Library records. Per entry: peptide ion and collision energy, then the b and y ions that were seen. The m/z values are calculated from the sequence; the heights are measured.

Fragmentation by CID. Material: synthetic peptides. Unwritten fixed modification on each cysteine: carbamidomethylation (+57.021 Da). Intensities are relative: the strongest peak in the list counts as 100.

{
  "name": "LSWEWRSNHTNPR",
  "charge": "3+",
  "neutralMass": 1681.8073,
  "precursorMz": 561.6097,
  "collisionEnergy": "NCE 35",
  "ms2": [[175.119, 1, "y1"], [201.123, 5, "b2"], [244.135, 1, "y4^2"], [272.172, 2, "y2"], [312.664, 2, "y5^2"], [386.215, 4, "y3"], [387.203, 2, "b3"], [413.202, 2, "y7^2"], [429.716, 1, "b6^2"], [473.233, 1, "b7^2"], [487.262, 11, "y4"], [491.252, 8, "y8^2"], [516.245, 5, "b4"], [530.254, 4, "b8^2"], [584.292, 46, "y9^2"], [598.783, 5, "b9^2"], [624.321, 4, "y5"], [648.813, 41, "y10^2"], [649.307, 41, "b10^2"], [702.325, 1, "b5"], [706.329, 2, "b11^2"], [738.364, 1, "y6"], [741.853, 100, "y11^2"], [785.369, 65, "y12^2"], [825.396, 2, "y7"], [858.426, 1, "b6"], [945.458, 1, "b7"], [981.497, 1, "y8"], [1059.501, 2, "b8"], [1196.560, 1, "b9"]]
}

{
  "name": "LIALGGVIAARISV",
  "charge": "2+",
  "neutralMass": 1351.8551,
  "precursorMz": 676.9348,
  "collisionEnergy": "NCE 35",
  "ms2": [[205.118, 6, "y2"], [227.175, 9, "b2"], [298.213, 17, "b3"], [318.202, 14, "y3"], [365.235, 3, "y7^2"], [411.297, 12, "b4"], [443.279, 3, "y9^2"], [468.318, 13, "b5"], [474.303, 34, "y4"], [518.337, 100, "b11^2"], [525.340, 12, "b6"], [528.332, 15, "y11^2"], [545.341, 60, "y5"], [563.851, 21, "y12^2"], [574.879, 46, "b12^2"], [616.378, 64, "y6"], [618.395, 87, "b13^2"], [620.393, 41, "y13^2"], [624.408, 65, "b7"], [729.462, 58, "y7"], [737.492, 28, "b8"], [808.529, 28, "b9"], [828.530, 19, "y8"], [879.566, 21, "b10"], [885.552, 25, "y9"], [942.573, 45, "y10"], [1035.667, 41, "b11"], [1055.657, 13, "y11"], [1126.694, 28, "y12"], [1148.751, 36, "b12"], [1235.783, 1, "b13"], [1239.778, 3, "y13"]]
}

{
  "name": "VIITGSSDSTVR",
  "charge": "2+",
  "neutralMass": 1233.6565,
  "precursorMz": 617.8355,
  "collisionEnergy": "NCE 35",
  "ms2": [[175.119, 1, "y1"], [213.160, 28, "b2"], [274.187, 2, "y2"], [326.244, 18, "b3"], [375.235, 4, "y3"], [376.183, 1, "y7^2"], [404.693, 1, "y8^2"], [427.292, 23, "b4"], [455.217, 3, "y9^2"], [462.267, 8, "y4"], [484.313, 8, "b5"], [511.759, 100, "y10^2"], [568.301, 6, "y11^2"], [571.345, 7, "b6"], [577.294, 14, "y5"], [658.377, 3, "b7"], [664.326, 20, "y6"], [751.358, 31, "y7"], [773.404, 5, "b8"], [808.380, 88, "y8"], [860.436, 3, "b9"], [909.427, 97, "y9"], [961.484, 2, "b10"], [1022.511, 76, "y10"], [1060.552, 3, "b11"], [1135.595, 1, "y11"]]
}

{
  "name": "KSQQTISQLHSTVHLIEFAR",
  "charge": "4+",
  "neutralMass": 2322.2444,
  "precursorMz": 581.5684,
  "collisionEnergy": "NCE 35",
  "ms2": [[172.600, 1, "b3^2"], [175.119, 6, "y1"], [197.116, 2, "y3^2"], [216.134, 5, "b2"], [236.629, 2, "b4^2"], [246.156, 4, "y2"], [287.153, 1, "b5^2"], [318.179, 3, "y5^2"], [344.193, 7, "b3"], [362.542, 2, "y9^3"], [374.721, 12, "y6^2"], [384.544, 4, "b10^3"], [387.211, 8, "b7^2"], [393.224, 20, "y3"], [413.554, 4, "b11^3"], [437.239, 21, "y11^3"], [443.251, 27, "y7^2"], [451.241, 12, "b8^2"], [472.251, 8, "b4"], [480.260, 9, "b13^3"], [492.785, 8, "y8^2"], [507.783, 1, "b9^2"], [517.619, 13, "y13^3"], [522.267, 81, "y4"], [525.946, 83, "b14^3"], [543.309, 14, "y9^2"], [546.630, 18, "y14^3"], [563.641, 100, "b15^3"], [573.299, 41, "b5"], [576.312, 7, "b10^2"], [586.825, 12, "y10^2"], [601.336, 9, "b16^3"], [619.828, 10, "b11^2"], [635.351, 84, "y5"], [644.350, 29, "b17^3"], [655.354, 66, "y11^2"], [670.352, 10, "b12^2"], [686.383, 16, "b6"], [693.372, 92, "b18^3"], [703.380, 14, "y18^3"], [711.896, 37, "y12^2"], [719.886, 69, "b13^2"], [732.390, 50, "y19^3"], [748.435, 44, "y6"], [773.415, 5, "b7"], [775.926, 8, "y13^2"], [788.416, 99, "b14^2"], [819.442, 41, "y14^2"], [844.958, 10, "b15^2"], [875.984, 15, "y15^2"], [885.494, 7, "y7"], [901.474, 42, "b8"], [901.500, 42, "b16^2"], [926.507, 13, "y16^2"], [984.562, 2, "y8"], [990.537, 16, "y17^2"], [1014.558, 6, "b9"], [1039.555, 1, "b18^2"], [1085.610, 2, "y9"], [1151.617, 1, "b10"], [1172.642, 2, "y10"], [1238.649, 1, "b11"], [1438.765, 1, "b13"]]
}

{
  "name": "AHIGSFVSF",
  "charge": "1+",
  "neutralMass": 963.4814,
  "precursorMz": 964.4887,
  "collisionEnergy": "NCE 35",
  "ms2": [[322.187, 7, "b3"], [379.209, 3, "b4"], [466.241, 5, "b5"], [499.255, 1, "y4"], [586.287, 1, "y5"], [613.309, 29, "b6"], [643.309, 2, "y6"], [712.378, 100, "b7"], [756.393, 25, "y7"], [799.410, 46, "b8"], [893.452, 4, "y8"]]
}

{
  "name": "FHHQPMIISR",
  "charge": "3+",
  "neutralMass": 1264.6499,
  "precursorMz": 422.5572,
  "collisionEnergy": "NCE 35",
  "ms2": [[175.119, 2, "y1"], [188.121, 2, "y3^2"], [211.600, 1, "b3^2"], [244.663, 6, "y4^2"], [262.151, 17, "y2"], [275.630, 14, "b4^2"], [285.135, 14, "b2"], [310.183, 3, "y5^2"], [324.156, 32, "b5^2"], [358.710, 75, "y6^2"], [375.235, 86, "y3"], [389.676, 90, "b6^2"], [422.739, 1, "y7^2"], [446.218, 63, "b7^2"], [488.319, 100, "y4"], [491.269, 21, "y8^2"], [502.760, 12, "b8^2"], [546.276, 1, "b9^2"], [550.252, 26, "b4"], [559.798, 18, "y9^2"], [619.360, 11, "y5"], [647.305, 1, "b5"], [716.412, 14, "y6"], [778.345, 7, "b6"], [844.471, 1, "y7"], [891.429, 1, "b7"]]
}

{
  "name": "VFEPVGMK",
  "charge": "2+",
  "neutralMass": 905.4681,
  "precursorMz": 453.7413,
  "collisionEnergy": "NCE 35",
  "ms2": [[147.113, 1, "y1"], [247.144, 41, "b2"], [266.152, 1, "y5^2"], [278.153, 1, "y2"], [330.673, 1, "y6^2"], [335.175, 2, "y3"], [376.187, 24, "b3"], [404.207, 5, "y7^2"], [434.243, 1, "y4"], [473.239, 1, "b4"], [531.296, 57, "y5"], [572.308, 1, "b5"], [629.329, 1, "b6"], [660.339, 100, "y6"], [760.370, 2, "b7"], [807.407, 14, "y7"]]
}

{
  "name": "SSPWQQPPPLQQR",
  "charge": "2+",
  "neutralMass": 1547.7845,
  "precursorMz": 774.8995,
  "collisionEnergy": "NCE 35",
  "ms2": [[272.124, 1, "b3"], [303.178, 1, "y2"], [418.243, 1, "y7^2"], [431.236, 3, "y3"], [458.203, 1, "b4"], [482.272, 1, "y8^2"], [544.320, 1, "y4"], [546.301, 1, "y9^2"], [586.262, 5, "b5"], [641.373, 1, "y5"], [687.867, 63, "y11^2"], [714.321, 33, "b6"], [731.383, 1, "y12^2"], [738.426, 7, "y6"], [811.373, 3, "b7"], [835.478, 100, "y7"], [908.426, 1, "b8"], [963.537, 13, "y8"], [1005.479, 1, "b9"], [1091.596, 3, "y9"], [1118.563, 4, "b10"], [1246.621, 2, "b11"], [1277.675, 1, "y10"], [1374.680, 1, "b12"], [1374.728, 1, "y11"]]
}

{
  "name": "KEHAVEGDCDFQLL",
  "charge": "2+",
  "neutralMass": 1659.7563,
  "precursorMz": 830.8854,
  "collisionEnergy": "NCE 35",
  "ms2": [[245.186, 1, "y2"], [258.145, 1, "b2"], [373.245, 1, "y3"], [376.190, 1, "b7^2"], [395.204, 2, "b3"], [466.241, 2, "b4"], [520.313, 1, "y4"], [565.309, 6, "b5"], [571.233, 2, "b10^2"], [635.340, 1, "y5"], [644.767, 2, "b11^2"], [694.352, 8, "b6"], [702.317, 2, "y12^2"], [708.796, 43, "b12^2"], [751.373, 8, "b7"], [765.338, 100, "b13^2"], [795.371, 2, "y6"]]
}

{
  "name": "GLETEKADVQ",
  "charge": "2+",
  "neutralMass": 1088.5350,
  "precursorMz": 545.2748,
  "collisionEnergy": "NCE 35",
  "ms2": [[147.076, 1, "y1"], [171.113, 10, "b2"], [246.145, 15, "y2"], [300.155, 9, "b3"], [345.177, 1, "y6^2"], [361.172, 4, "y3"], [365.193, 1, "b7^2"], [401.203, 10, "b4"], [422.706, 1, "b8^2"], [432.209, 8, "y4"], [460.222, 26, "y8^2"], [472.240, 5, "b9^2"], [516.764, 1, "y9^2"], [530.246, 12, "b5"], [560.304, 28, "y5"], [658.341, 5, "b6"], [689.346, 22, "y6"], [729.378, 9, "b7"], [790.394, 50, "y7"], [844.405, 24, "b8"], [919.437, 20, "y8"], [943.473, 100, "b9"]]
}

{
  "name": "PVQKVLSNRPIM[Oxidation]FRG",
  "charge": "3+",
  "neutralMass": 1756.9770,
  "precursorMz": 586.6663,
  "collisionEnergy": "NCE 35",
  "ms2": [[190.108, 1, "y3^2"], [197.128, 5, "b2"], [227.145, 1, "b4^2"], [232.140, 4, "y2"], [263.626, 1, "y4^2"], [320.168, 1, "y5^2"], [325.187, 10, "b3"], [333.221, 2, "b6^2"], [376.737, 1, "b7^2"], [379.209, 1, "y3"], [446.745, 1, "y7^2"], [453.282, 7, "b4"], [503.766, 5, "y8^2"], [526.244, 4, "y4"], [547.282, 16, "y9^2"], [552.350, 9, "b5"], [560.335, 6, "b10^2"], [603.824, 33, "y10^2"], [639.328, 1, "y5"], [653.358, 49, "y11^2"], [665.434, 4, "b6"], [690.395, 2, "b12^2"], [717.406, 51, "y12^2"], [736.381, 6, "y6"], [752.466, 2, "b7"], [763.929, 2, "b13^2"], [781.435, 100, "y13^2"], [830.969, 10, "y14^2"], [866.509, 1, "b8"], [892.482, 1, "y7"], [1022.611, 1, "b9"]]
}

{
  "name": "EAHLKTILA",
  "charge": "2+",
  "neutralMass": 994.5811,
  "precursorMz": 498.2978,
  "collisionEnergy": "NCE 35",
  "ms2": [[201.087, 2, "b2"], [203.139, 17, "y2"], [226.119, 1, "b4^2"], [273.186, 1, "y5^2"], [290.166, 1, "b5^2"], [316.223, 2, "y3"], [338.146, 11, "b3"], [340.690, 1, "b6^2"], [397.232, 5, "b7^2"], [398.258, 99, "y7^2"], [417.271, 8, "y4"], [433.777, 17, "y8^2"], [451.230, 9, "b4"], [453.774, 100, "b8^2"], [545.366, 17, "y5"], [579.325, 13, "b5"], [658.450, 16, "y6"], [680.373, 2, "b6"], [793.457, 16, "b7"], [795.509, 5, "y7"], [866.546, 1, "y8"], [906.541, 3, "b8"]]
}

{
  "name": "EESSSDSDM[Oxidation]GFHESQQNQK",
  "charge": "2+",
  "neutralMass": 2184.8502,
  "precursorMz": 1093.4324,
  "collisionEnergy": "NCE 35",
  "ms2": [[346.124, 1, "b3"], [389.214, 11, "y3"], [517.273, 11, "y4"], [520.189, 1, "b5"], [635.216, 13, "b6"], [645.331, 14, "y5"], [663.233, 1, "b12^2"], [675.299, 25, "y11^2"], [727.754, 2, "b13^2"], [732.363, 74, "y6"], [732.812, 74, "y12^2"], [776.328, 78, "y13^2"], [833.842, 15, "y14^2"], [837.274, 34, "b8"], [861.406, 63, "y7"], [877.358, 32, "y15^2"], [899.329, 1, "b16^2"], [920.874, 9, "y16^2"], [956.350, 5, "b17^2"], [964.390, 100, "y17^2"], [984.310, 4, "b9"], [998.465, 96, "y8"], [1020.380, 20, "b18^2"], [1041.331, 2, "b10"], [1145.533, 12, "y9"], [1188.400, 10, "b11"], [1202.555, 42, "y10"], [1325.459, 24, "b12"], [1349.590, 92, "y11"], [1454.501, 41, "b13"], [1464.617, 10, "y12"], [1541.533, 12, "b14"], [1551.649, 45, "y13"], [1666.676, 4, "y14"], [1669.592, 10, "b15"], [1753.708, 1, "y15"], [1797.650, 12, "b16"], [1840.740, 1, "y16"], [1911.693, 9, "b17"]]
}

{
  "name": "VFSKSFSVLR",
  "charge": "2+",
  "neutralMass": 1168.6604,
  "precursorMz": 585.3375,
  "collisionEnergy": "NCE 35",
  "ms2": [[175.119, 4, "y1"], [247.144, 7, "b2"], [275.155, 1, "b5^2"], [288.203, 3, "y2"], [311.190, 1, "y5^2"], [334.176, 6, "b3"], [387.271, 5, "y3"], [392.205, 1, "b7^2"], [418.753, 10, "y7^2"], [462.269, 62, "y8^2"], [462.271, 62, "b4"], [474.303, 12, "y4"], [498.282, 1, "b9^2"], [535.803, 50, "y9^2"], [549.303, 9, "b5"], [621.372, 27, "y5"], [696.372, 3, "b6"], [708.404, 100, "y6"], [783.404, 3, "b7"], [836.499, 16, "y7"], [882.472, 3, "b8"], [923.531, 51, "y8"], [995.556, 9, "b9"], [1070.599, 1, "y9"]]
}